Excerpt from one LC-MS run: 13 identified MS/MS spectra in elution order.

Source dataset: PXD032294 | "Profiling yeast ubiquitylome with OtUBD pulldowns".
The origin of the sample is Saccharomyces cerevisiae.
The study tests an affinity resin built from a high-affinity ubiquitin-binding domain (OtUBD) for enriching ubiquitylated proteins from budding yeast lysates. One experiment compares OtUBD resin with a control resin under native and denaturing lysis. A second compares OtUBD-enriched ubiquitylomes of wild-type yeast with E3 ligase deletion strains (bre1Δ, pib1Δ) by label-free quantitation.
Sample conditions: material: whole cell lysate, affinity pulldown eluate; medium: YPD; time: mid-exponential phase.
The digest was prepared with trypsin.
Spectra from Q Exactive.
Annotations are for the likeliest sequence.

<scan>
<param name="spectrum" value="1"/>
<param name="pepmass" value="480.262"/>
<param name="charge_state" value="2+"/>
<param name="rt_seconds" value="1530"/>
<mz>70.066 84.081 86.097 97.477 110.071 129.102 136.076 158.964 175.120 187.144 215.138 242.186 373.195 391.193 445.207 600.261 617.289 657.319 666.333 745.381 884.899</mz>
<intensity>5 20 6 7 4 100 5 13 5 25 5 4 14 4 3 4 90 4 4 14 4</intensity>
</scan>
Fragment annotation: {"y1+": 175.120, "y3+": 391.193, "y5+": 617.289, "y6+": 745.381, "y6++": 373.195, "b2+": 215.138, "y5-NH3+": 600.261, "a2+": 187.144, "int. LK": 242.186, "immonium P": 70.066, "immonium K-NH3": 84.081, "immonium L/I": 86.097}
Match: TLKPESER [secure]
Calculated monoisotopic mass: 958.5084 Da | Bonds covered: 4 of 7 | From protein: Protein SCM4 (SCM4, P32564) | Taxon: Saccharomyces cerevisiae | Neutral mass: 958.509 Da | Order not shown by the fragments: T1-L2, P4-E5, S6-E7

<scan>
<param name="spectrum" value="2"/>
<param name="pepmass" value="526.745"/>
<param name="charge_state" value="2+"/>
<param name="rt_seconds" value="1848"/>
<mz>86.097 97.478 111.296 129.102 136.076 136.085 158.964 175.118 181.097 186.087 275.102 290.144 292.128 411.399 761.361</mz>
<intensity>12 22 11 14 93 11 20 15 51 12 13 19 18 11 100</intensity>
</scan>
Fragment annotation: {"y1+": 175.118, "y2+": 290.144, "y6+": 761.361, "b2+": 292.128, "b2-NH3+": 275.102, "immonium Y": 136.076}
Match: YQPMKDDR [probable]
Calculated monoisotopic mass: 1051.4757 Da | Bonds covered: 3 of 7 | From protein: Flavin carrier protein 2 (FLC2, P39719) | Taxon: Saccharomyces cerevisiae | Neutral mass: 1051.475 Da | Order not shown by the fragments: Y1-Q2, P3-D6

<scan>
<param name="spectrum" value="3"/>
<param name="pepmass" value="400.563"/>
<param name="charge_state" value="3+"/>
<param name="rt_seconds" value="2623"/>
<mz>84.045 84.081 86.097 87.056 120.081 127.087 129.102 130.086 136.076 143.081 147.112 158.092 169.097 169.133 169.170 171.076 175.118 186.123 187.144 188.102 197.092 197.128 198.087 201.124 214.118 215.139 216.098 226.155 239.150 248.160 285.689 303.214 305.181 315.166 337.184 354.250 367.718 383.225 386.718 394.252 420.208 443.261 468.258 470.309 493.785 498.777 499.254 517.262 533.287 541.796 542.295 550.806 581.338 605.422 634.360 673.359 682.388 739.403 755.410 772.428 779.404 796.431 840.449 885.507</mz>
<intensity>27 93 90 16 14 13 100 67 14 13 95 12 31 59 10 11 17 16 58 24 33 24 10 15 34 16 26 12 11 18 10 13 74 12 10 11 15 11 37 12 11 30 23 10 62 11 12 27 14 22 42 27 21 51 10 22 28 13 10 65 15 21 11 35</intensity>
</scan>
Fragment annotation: {"y1+": 147.112, "y7+": 885.507, "y7++": 443.261, "y8++": 493.785, "b3++": 158.092, "b6+": 755.410, "y1-H2O+": 129.102, "y1-NH3+": 130.086, "y3-NH3+": 315.166, "immonium K-NH3": 84.081, "immonium L/I": 86.097, "immonium N": 87.056, "immonium F": 120.081}
Match: GRTRHFIANK [probable]
Calculated monoisotopic mass: 1198.6683 Da | Bonds covered: 4 of 9 | From protein: Inner nuclear membrane protein HEH2 (HEH2, Q03281) | Taxon: Saccharomyces cerevisiae | Neutral mass: 1198.667 Da | Order not shown by the fragments: G1-R2, R4-F6, I7-N9

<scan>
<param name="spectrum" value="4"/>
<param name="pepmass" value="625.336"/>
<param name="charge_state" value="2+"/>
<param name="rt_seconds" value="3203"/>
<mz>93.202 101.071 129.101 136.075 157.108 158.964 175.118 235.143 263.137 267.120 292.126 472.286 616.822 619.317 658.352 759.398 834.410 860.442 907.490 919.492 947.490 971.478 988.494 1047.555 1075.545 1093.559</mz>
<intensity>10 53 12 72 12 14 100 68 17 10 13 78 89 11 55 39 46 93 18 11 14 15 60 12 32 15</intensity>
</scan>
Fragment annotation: {"y1+": 175.118, "y7+": 907.490, "y9+": 1093.559, "b5+": 619.317, "b7+": 834.410, "b8+": 947.490, "b9+": 1075.545, "y1-H2O+": 157.108, "a8+": 919.492, "a9+": 1047.555, "prec-NH3++": 616.822, "immonium Q": 101.071, "immonium Y": 136.075}
Match: RGEIYSQIQR [secure]
Calculated monoisotopic mass: 1248.6575 Da | Bonds covered: 6 of 9 | Neutral mass: 1248.657 Da | Order not shown by the fragments: G2-E3, I4-Y5, S6-Q7

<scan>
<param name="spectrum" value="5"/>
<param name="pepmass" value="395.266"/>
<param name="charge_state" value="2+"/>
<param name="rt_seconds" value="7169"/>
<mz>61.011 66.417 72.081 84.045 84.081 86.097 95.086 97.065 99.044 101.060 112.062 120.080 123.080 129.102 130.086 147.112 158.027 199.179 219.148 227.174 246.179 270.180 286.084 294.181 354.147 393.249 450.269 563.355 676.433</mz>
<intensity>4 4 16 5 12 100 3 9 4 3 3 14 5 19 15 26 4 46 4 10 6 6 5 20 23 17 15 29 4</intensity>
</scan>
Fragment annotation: {"y1+": 147.112, "y2+": 294.181, "y3+": 393.249, "y4+": 450.269, "y5+": 563.355, "y6+": 676.433, "b2+": 227.174, "y1-H2O+": 129.102, "y1-NH3+": 130.086, "a2+": 199.179, "int. IGV": 270.180, "immonium V": 72.081, "immonium K-NH3": 84.081, "immonium L/I": 86.097, "immonium F": 120.080}
Match: LLIGVFK [secure]
Calculated monoisotopic mass: 788.5160 Da | Bonds covered: 6 of 6 | From protein: Chromo domain-containing protein 1 (CHD1, P32657) | Taxon: Saccharomyces cerevisiae | Neutral mass: 788.517 Da | Order not shown by the fragments: none

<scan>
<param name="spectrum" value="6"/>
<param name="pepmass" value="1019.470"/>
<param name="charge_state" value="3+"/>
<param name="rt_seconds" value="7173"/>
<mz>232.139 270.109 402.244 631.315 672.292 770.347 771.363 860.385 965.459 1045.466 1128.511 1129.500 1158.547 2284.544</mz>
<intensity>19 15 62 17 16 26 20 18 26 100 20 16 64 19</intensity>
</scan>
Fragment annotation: {"y2+": 232.139, "y4+": 402.244, "y6+": 631.315, "y8+": 860.385, "y10+": 1045.466, "y11+": 1158.547, "b11+": 1128.511, "b3-H2O+": 270.109}
Match: AESAPLQGQMDPPAYDQVIGQNDNDGLGR [probable]
Calculated monoisotopic mass: 3055.3941 Da | Bonds covered: 7 of 28 | From protein: Protein YIP5 (YIP5, P53108) | Taxon: Saccharomyces cerevisiae | Neutral mass: 3055.388 Da | Order not shown by the fragments: A1-D11, P12-V18, G20-Q21, N22-D23, N24-D25, G26-L27, G28-R29

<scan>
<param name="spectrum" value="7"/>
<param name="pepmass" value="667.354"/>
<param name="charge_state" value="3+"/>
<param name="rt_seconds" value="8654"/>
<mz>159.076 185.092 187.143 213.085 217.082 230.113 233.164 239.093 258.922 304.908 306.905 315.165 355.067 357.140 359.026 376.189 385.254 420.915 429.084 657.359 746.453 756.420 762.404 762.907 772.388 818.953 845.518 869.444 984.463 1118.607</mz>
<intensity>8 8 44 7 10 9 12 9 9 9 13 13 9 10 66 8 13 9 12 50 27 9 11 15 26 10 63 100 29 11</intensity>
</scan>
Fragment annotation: {"y3+": 385.254, "y7+": 772.388, "y8+": 869.444, "y9+": 984.463, "b3+": 315.165, "b6+": 657.359, "b7+": 756.420}
Match: ISNITQVFIDPDASNPIR [probable]
Calculated monoisotopic mass: 1999.0375 Da | Bonds covered: 7 of 17 | From protein: Very long-chain fatty acid transport protein (FAT1, P38225) | Taxon: Saccharomyces cerevisiae | Neutral mass: 1999.040 Da | Order not shown by the fragments: I1-N3, I4-Q6, F8-I9, D12-N15, P16-R18

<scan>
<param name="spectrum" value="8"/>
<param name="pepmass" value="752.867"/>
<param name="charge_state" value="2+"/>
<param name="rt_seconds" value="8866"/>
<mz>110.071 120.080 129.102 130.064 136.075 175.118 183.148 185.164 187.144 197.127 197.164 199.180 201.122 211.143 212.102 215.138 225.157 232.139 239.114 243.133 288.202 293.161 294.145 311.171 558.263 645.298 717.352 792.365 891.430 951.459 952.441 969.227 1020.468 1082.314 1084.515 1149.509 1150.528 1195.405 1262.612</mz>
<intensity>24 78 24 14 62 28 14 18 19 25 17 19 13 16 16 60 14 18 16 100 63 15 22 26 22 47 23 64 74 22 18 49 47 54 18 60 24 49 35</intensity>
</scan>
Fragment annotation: {"y1+": 175.118, "y4+": 558.263, "y5+": 645.298, "y6+": 792.365, "y7+": 891.430, "y8+": 1020.468, "y9+": 1149.509, "y10+": 1262.612, "b2+": 243.133, "a2+": 215.138, "immonium F": 120.080, "immonium Y": 136.075}
Match: ELIEEVFSGYYR [secure]
Calculated monoisotopic mass: 1503.7246 Da | Bonds covered: 8 of 11 | From protein: Protein BUR2 (BUR2, Q05949) | Taxon: Saccharomyces cerevisiae | Neutral mass: 1503.719 Da | Order not shown by the fragments: E1-L2, G9-Y11

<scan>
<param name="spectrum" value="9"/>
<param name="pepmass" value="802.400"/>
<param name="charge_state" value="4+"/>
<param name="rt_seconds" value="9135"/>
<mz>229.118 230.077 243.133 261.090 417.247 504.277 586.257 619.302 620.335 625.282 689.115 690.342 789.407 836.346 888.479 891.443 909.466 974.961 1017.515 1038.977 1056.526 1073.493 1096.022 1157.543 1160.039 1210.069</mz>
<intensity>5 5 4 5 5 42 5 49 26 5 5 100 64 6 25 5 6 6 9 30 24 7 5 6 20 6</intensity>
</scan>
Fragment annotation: {"y3+": 417.247, "y4+": 504.277, "y5+": 619.302, "y6+": 690.342, "y7+": 789.407, "y8+": 888.479, "y9+": 1017.515, "b6+": 836.346, "b18++": 1038.977, "b20++": 1160.039, "b9-H2O+": 1073.493, "int. DI": 229.118, "int. EL": 243.133}
Match: WNEKYDIAAASLANREDELEVVADSIER [probable]
Calculated monoisotopic mass: 3205.5528 Da | Bonds covered: 9 of 27 | From protein: Phospholipid-transporting ATPase DNF1 (DNF1, P32660) | Taxon: Saccharomyces cerevisiae | Neutral mass: 3205.571 Da | Order not shown by the fragments: W1-D6, I7-E18, I26-R28

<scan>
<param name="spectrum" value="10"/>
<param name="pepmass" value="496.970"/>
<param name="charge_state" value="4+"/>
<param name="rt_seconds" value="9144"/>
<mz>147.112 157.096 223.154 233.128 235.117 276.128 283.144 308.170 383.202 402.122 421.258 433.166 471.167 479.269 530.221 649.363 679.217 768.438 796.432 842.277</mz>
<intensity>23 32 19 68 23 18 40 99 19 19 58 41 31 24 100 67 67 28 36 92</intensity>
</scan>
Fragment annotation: {"y1+": 147.112, "y3+": 433.166, "y4+": 530.221, "y5+": 679.217, "y6+": 842.277, "b3+": 308.170, "b4+": 421.258, "b6+": 649.363, "b7+": 796.432, "a7+": 768.438, "int. PH": 235.117}
Match: GLHIIDFYSPYC[Methylthio]PHC[Methylthio]K [secure]
Calculated monoisotopic mass: 1983.8504 Da | Bonds covered: 9 of 15 | From protein: ER-retained PMA1-suppressing protein 1 (EPS1, P40557) | Taxon: Saccharomyces cerevisiae | Neutral mass: 1983.851 Da | Order not shown by the fragments: G1-H3, I5-D6, Y8-P10, H14-C15

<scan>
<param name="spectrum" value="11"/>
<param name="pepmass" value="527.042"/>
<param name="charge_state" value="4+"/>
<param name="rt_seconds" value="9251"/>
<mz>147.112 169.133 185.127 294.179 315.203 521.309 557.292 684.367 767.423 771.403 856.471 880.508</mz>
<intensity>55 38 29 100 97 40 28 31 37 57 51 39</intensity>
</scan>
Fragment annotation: {"y1+": 147.112, "y2+": 294.179, "y4+": 521.309, "y5+": 684.367, "y6+": 771.403, "b2+": 185.127, "b7+": 767.423, "b8+": 880.508}
Match: IAEKLDPIHAFVSYNLFK [probable]
Calculated monoisotopic mass: 2104.1357 Da | Bonds covered: 8 of 17 | From protein: Mitochondrial import inner membrane translocase subunit TIM50 (TIM50, Q02776) | Taxon: Saccharomyces cerevisiae | Neutral mass: 2104.139 Da | Order not shown by the fragments: I1-A2, E3-P7, H9-V12, N15-L16

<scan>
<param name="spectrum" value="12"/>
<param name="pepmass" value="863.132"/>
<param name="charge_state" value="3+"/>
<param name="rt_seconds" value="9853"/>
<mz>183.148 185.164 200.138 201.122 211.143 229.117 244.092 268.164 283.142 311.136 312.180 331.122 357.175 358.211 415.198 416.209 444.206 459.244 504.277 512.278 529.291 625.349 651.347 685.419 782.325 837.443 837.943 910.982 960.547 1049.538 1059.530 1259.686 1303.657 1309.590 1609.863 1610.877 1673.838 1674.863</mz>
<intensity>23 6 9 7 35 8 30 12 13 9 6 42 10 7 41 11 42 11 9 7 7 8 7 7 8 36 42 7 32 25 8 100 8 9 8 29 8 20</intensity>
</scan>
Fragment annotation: {"y2+": 312.180, "y3+": 459.244, "y5+": 685.419, "y8+": 1049.538, "y10+": 1259.686, "y14++": 837.443, "y15++": 910.982, "b2+": 201.122, "b4+": 444.206, "int. PGL": 268.164, "int. SQD": 331.122, "int. QDL": 357.175, "int. PLF": 358.211, "int. PGLM[Oxidation]": 415.198, "y14++ M+1": 837.943}
Match: ISQDLPLFPGLM[Oxidation]PINSYLLFHR [probable]
Calculated monoisotopic mass: 2586.3669 Da | Bonds covered: 9 of 21 | From protein: Methylenetetrahydrofolate reductase 1 (MET12, P46151) | Taxon: Saccharomyces cerevisiae | Neutral mass: 2586.374 Da | Order not shown by the fragments: I1-S2, Q3-D4, L5-L7, P9-M12, P13-I14, N15-Y17, H21-R22

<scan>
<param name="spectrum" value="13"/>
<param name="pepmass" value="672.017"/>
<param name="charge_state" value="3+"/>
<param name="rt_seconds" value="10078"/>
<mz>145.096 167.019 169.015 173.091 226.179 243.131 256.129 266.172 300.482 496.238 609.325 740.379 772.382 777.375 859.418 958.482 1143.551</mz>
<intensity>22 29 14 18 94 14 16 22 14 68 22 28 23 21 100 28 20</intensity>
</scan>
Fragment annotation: {"y4+": 496.238, "y5+": 609.325, "y6+": 772.382, "y7+": 859.418, "y8+": 958.482, "y10+": 1143.551, "b2+": 173.091, "b3-H2O+": 256.129, "b7-H2O+": 740.379, "a2+": 145.096, "int. LE": 243.131}
Match: TATILEELGQVSYIFSDK [probable]
Calculated monoisotopic mass: 2013.0306 Da | Bonds covered: 7 of 17 | From protein: Probable phospholipid-transporting ATPase DNF3 (DNF3, Q12674) | Taxon: Saccharomyces cerevisiae | Neutral mass: 2013.029 Da | Order not shown by the fragments: T1-A2, T3-L8, G9-Q10, F15-K18